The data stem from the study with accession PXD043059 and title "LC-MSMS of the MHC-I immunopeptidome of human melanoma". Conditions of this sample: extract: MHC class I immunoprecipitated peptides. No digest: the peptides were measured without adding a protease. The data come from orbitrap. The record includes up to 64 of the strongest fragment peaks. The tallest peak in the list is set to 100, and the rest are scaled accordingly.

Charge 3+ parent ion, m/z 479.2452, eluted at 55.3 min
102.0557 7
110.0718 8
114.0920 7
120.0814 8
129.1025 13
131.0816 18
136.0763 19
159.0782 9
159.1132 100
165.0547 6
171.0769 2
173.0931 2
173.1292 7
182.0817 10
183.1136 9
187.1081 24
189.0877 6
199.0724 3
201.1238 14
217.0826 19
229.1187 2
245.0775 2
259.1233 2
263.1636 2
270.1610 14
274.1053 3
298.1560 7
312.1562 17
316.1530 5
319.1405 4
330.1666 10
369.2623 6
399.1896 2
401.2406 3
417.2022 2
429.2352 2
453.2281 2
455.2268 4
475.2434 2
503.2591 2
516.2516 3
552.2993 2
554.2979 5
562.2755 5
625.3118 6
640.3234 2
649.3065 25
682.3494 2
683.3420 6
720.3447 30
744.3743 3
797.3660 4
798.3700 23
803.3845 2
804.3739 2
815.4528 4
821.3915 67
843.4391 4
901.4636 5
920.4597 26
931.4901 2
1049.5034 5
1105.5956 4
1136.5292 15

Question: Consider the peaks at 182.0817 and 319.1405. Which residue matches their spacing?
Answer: Subtraction gives 137.0588, which matches the residue mass of histidine (H) (137.0589).

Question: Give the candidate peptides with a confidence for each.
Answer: SVLSEVTASSRHY (firm, 99%)

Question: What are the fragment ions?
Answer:
182.08	y1 +Y
319.14	y2 +H
475.24	y3 +R
562.28	y4 +S
649.31	y5 +S
720.34	y6 +A
821.39	y7 +T
920.46	y8 +V
1049.50	y9 +E
1136.53	y10 +S
625.31	y11(2+) +L
187.11	b2 +SV
316.15	y5-H2O(2+)
803.38	y7-H2O
516.25	y9-H2O(2+)
159.11	a2
131.08	int AS-CO
159.08	int AS
173.09	int TA
173.13	int LS-CO
183.11	int LS-H2O
189.09	int SE-CO
199.07	int SE-H2O
201.12	int LS
217.08	int SE
229.12	int EV
312.16	int LSE-H2O
330.17	int LSE
417.20	int SEVT
429.24	int VLSE
102.06	imm E
110.07	imm H
136.08	imm Y